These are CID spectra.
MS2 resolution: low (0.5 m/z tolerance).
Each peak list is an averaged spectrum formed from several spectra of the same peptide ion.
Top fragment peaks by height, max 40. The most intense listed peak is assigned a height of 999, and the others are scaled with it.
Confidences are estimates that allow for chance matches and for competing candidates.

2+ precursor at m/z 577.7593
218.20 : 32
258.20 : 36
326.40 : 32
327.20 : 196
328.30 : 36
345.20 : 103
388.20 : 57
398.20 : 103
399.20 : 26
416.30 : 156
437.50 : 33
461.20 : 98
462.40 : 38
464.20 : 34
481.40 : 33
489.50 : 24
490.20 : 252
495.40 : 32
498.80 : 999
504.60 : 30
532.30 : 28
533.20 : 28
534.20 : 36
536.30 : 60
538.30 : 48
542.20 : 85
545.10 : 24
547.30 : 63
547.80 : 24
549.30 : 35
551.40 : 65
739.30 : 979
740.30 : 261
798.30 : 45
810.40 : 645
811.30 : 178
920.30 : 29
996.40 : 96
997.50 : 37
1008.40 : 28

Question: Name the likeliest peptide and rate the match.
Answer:
- ASWAYDNEAK [near certain, 99%]

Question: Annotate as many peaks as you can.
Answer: y2 at 218.20; b3-H2O at 327.20; b3 at 345.20; a4 at 388.20; b4-H2O at 398.20; b4 at 416.30; y4 at 461.20; y4 13C at 462.40; y8-H2O²⁺ or y8-NH3²⁺ at 490.20; y8²⁺ at 498.80; y9²⁺ at 542.20; y6 at 739.30; y6 13C at 740.30; y7 at 810.40; y7 13C at 811.30; b8-NH3 at 920.30; y8 at 996.40; y8 13C at 997.50; b9 at 1008.40

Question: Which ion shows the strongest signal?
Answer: m/z 498.80 is y8²⁺: the last 8 residues (WAYDNEAK), charge 2+.

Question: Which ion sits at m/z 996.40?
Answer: The ion y8 gives the peak at m/z 996.40; it corresponds to the last 8 residues (WAYDNEAK), charge 1+.

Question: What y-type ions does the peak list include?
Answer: y2, y4, y6, y7, y8 and y9.

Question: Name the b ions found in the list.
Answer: b3, b4 and b9.